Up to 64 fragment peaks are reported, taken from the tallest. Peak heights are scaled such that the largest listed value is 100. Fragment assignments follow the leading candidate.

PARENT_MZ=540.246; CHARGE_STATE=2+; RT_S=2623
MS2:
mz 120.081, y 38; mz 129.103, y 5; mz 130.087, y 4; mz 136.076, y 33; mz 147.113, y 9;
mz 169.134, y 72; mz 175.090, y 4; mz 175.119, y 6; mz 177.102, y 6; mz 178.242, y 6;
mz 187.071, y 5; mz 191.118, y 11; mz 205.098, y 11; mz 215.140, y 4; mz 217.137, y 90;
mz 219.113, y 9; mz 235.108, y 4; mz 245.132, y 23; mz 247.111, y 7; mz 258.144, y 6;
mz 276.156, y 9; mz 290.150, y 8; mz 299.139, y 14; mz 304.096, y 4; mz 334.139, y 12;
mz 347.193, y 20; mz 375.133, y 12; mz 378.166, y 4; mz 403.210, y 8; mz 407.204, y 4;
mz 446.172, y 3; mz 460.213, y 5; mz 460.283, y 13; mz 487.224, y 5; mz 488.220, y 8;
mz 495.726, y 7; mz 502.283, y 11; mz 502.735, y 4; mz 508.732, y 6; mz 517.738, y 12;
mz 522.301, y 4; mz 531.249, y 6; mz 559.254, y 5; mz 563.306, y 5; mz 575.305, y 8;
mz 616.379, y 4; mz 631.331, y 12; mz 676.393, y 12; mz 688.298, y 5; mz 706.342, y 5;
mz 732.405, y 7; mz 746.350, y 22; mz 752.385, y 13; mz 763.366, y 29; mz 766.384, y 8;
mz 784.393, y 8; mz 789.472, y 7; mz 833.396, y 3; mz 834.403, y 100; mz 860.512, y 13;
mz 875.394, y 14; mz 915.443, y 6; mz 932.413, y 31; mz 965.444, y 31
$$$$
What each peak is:
247.111 → y2 +PM
403.210 → y3 +R
502.283 → y4 +V
631.331 → y5 +E
746.350 → y6 +D
875.394 → y7 +E
932.413 → y8 +G
205.098 → b2 +FG
334.139 → b3 +E
177.102 → a2
120.081 → imm. F
Call: FGEDEVRPM - 99%
PTMs: none | Monoisotopic mass: 1078.4753 Da | Intensity explained: 19% | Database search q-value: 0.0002 | Cleavage: one end was not made by the enzyme | Order taken from the database: P8-M9

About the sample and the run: The sample originates from Moorella thermoacetica ATCC 39073. Recorded for this sample: strain: ATCC 39073. The digesting enzyme was trypsin. Note that the data were acquired on Orbitrap Fusion Lumos with HCD fragmentation.